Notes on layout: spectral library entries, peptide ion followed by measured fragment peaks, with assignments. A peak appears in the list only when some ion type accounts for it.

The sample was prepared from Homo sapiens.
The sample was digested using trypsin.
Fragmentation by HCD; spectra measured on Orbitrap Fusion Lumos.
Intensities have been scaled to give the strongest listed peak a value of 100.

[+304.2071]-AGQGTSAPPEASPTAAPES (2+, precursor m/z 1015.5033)
217.082,15 "y_2-18"
235.092,4 "y_2"
252.134,10 "PTA-18 internal"
270.145,8 "PTA internal"
298.140,4 "PEA internal"
305.215,2 "cleaved tag"
314.135,8 "y_3-18"
324.155,14 "PPE internal"
332.145,79 "y_3"
341.182,11 "PTAA internal"
376.251,9 "b_1"
385.171,4 "y_4-18"
395.192,13 "APPE internal"
403.182,13 "y_4"
482.224,18 "PPEAS internal"
561.331,8 "b_3"
618.353,6 "b_4"
672.319,5 "y_7"
691.406,2 "a_5"
719.402,15 "b_5"
778.437,4 "a_6"
788.424,7 "b_6-18"
806.433,24 "b_6"
849.476,16 "a_7"
859.460,21 "b_7-18"
877.470,100 "b_7"
974.523,4 "b_8"
1153.537,6 "y_12"
1200.618,9 "b_10"
1271.653,8 "b_11"
1340.679,2 "b_12-18"
1358.686,11 "b_12"
1698.868,3 "b_16"
Confidence in the match: near certain, 99%

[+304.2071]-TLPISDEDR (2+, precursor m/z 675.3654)
158.093,8 "y_1-17"
175.119,100 "y_1"
183.149,5 "LP-28 internal"
203.066,3 "SD internal"
211.144,4 "LP internal"
245.077,3 "DE internal"
273.120,13 "y_2-17"
290.146,56 "y_2"
298.176,3 "PIS internal"
305.215,8 "cleaved tag"
332.109,2 "SDE internal"
378.268,5 "a_1"
401.178,6 "y_3-18"
402.162,4 "y_3-17"
406.263,47 "b_1"
413.204,6 "PISD internal"
419.189,92 "y_3"
447.136,5 "SDED internal"
491.352,11 "a_2"
501.337,11 "b_2-18"
517.189,5 "y_4-17"
519.347,76 "b_2"
534.216,7 "y_4"
542.246,4 "PISDE internal"
604.221,6 "y_5-17"
616.400,5 "b_3"
621.248,11 "y_5"
657.273,10 "PISDED internal"
666.361,21 "precursor-18^2"
701.489,9 "a_4"
729.484,27 "b_4"
734.331,4 "y_6"
813.373,4 "y_7-18"
814.358,14 "y_7-17"
816.516,9 "b_5"
831.384,61 "y_7"
926.457,2 "y_8-18"
931.542,38 "b_6"
944.468,28 "y_8"
1032.590,3 "a_7"
1060.585,17 "b_7"
1157.591,2 "b_8-18"
1175.603,30 "b_8"
Confidence in the match: near certain, 99%